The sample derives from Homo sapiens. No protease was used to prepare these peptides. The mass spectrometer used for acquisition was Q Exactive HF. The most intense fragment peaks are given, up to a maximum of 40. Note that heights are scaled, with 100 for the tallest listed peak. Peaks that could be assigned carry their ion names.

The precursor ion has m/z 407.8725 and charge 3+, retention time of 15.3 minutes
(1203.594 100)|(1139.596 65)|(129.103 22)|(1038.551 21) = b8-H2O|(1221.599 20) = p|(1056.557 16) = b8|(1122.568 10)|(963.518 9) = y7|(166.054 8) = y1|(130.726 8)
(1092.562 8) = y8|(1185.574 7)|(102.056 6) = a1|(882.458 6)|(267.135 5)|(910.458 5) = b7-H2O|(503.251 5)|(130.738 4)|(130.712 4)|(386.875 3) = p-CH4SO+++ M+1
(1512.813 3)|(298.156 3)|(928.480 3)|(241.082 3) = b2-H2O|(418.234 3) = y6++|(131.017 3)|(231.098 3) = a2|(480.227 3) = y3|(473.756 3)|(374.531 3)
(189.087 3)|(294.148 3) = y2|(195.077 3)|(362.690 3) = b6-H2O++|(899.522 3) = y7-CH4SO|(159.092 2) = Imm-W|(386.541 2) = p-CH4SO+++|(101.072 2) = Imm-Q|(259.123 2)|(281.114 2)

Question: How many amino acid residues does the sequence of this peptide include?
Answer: Residue count: 9.

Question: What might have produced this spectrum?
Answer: EEQRKAWKM(ox) - 99%